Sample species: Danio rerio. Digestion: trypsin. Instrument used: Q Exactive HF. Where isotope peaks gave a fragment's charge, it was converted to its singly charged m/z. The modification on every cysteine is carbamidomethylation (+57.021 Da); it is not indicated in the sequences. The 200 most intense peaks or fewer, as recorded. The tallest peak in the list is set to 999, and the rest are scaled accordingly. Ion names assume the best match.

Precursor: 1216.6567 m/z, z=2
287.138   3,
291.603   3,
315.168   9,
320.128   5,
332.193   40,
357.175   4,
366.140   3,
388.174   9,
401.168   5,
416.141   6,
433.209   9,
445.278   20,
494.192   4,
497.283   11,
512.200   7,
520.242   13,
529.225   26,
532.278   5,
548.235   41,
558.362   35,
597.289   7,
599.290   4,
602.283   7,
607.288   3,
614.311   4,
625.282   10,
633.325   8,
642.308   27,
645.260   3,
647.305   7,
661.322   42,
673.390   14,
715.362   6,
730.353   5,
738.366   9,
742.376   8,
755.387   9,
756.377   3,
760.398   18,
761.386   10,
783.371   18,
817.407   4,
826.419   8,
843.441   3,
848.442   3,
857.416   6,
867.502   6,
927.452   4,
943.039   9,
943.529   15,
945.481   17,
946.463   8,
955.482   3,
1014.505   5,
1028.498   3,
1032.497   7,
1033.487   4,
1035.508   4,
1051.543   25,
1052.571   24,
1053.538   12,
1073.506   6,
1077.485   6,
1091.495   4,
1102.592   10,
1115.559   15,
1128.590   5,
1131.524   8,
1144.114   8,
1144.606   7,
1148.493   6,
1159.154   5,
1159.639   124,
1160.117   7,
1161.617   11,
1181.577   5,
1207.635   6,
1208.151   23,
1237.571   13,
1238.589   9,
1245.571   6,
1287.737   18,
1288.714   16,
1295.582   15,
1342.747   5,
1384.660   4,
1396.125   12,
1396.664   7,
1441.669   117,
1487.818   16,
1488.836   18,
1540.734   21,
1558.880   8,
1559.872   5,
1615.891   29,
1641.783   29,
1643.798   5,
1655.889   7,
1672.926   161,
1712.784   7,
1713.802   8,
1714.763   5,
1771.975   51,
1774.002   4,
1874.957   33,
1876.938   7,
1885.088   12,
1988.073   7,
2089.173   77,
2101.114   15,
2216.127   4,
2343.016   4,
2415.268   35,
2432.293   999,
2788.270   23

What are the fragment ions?
332.193 -> y3, 445.278 -> y4, 558.362 -> y5, 673.390 -> y6, 1159.639 -> y10, 1287.737 -> y11, 1558.880 -> y14, 1615.891 -> y15, 1672.926 -> y16, 1771.975 -> y17, 1885.088 -> y18, 943.039 -> y18^2, 2089.173 -> y20, 1102.592 -> y21^2, 1159.154 -> y22^2, 401.168 -> b4, 548.235 -> b5, 661.322 -> b6, 760.398 -> b7, 817.407 -> b8, 945.481 -> b10, 1032.497 -> b11, 1874.957 -> b18, 1988.073 -> b19, 2101.114 -> b20, 315.168 -> y3-NH3, 1655.889 -> y16-NH3, 742.376 -> b7-H2O, 927.452 -> b10-H2O, 1014.505 -> b11-H2O, 520.242 -> a5, 633.325 -> a6, 1207.635 -> p-H2O^2, 1208.151 -> p-NH3^2, 320.128 -> internal-DGF, 433.209 -> internal-LDGF, 602.283 -> internal-PEFID, 1559.872 -> y14+i

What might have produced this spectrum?
DLDGFLVGGASLKPEFIDIINAK
Confidence: 0.99